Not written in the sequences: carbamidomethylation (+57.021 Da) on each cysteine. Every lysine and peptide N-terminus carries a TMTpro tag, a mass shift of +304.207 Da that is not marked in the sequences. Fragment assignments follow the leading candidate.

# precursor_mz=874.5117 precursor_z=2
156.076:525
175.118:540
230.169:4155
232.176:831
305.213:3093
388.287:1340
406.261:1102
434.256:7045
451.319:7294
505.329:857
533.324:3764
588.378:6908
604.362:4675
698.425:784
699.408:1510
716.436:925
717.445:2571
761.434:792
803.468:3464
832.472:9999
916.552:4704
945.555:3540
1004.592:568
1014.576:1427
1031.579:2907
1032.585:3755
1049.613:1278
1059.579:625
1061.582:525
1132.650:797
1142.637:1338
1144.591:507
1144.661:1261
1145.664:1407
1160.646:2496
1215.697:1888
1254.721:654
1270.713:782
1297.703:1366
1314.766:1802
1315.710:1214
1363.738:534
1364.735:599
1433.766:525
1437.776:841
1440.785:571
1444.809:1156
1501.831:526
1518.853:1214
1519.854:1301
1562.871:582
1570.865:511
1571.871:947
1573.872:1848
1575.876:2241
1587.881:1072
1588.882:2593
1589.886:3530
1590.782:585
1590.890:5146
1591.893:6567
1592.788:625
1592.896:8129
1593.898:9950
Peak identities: 451.319 is y1 +K; 588.378 is y2 +H; 716.436 is y3 +Q; 803.468 is y4 +S; 916.552 is y5 +L; 1031.579 is y6 +D; 1144.661 is y7 +L; 1215.697 is y8 +A; 1314.766 is y9 +V; 434.256 is b1 +E; 533.324 is b2 +V; 604.362 is b3 +A; 717.445 is b4 +L; 832.472 is b5 +D; 945.555 is b6 +L; 1032.585 is b7 +S; 1160.646 is b8 +Q; 1297.703 is b9 +H; 698.425 is y3-H2O; 699.408 is y3-NH3; 1014.576 is b7-H2O; 1142.637 is b8-H2O; 406.261 is a1; 505.329 is a2; 1004.592 is a7; 1132.650 is a8; 305.213 is whole tag; 1145.664 is y7 13C
Proposed peptides: {"EVALDLSQHK": "confident"}
Modified residues: only the fixed ones
Theoretical neutral mass: 1747.0125 Da
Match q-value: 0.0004
From protein: Sulfhydryl oxidase 1 (QSOX1, O00391)
Position in protein: 202-211
Protein's organism: Homo sapiens
Precursor neutral mass: 1747.009 Da
Residues whose order the peaks leave open: none

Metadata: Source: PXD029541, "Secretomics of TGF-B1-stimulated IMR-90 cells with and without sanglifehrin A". The sample under study is from Homo sapiens. The study asks whether the natural product sanglifehrin A, which targets the collagen chaperone cyclophilin B, reduces collagen secretion by activated myofibroblasts. The secreted proteins of TGF-beta1-stimulated IMR-90 lung fibroblasts, with and without sanglifehrin A, were profiled by TMT-labelled quantitative proteomics. Each run holds a fraction of one multiplexed pool. Conditioned medium (secretome) of IMR-90 fibroblasts; trypsin digestion, TMT labelling, pooling and fractionation; LC-MS/MS on an Orbitrap Fusion Lumos. Experimental condition: strain: IMR-90; material: lung fibroblast culture supernatant (secretome); method: TMT multiplexed, Orbitrap Fusion Lumos; extract: tryptic peptides. For digestion, trypsin was used.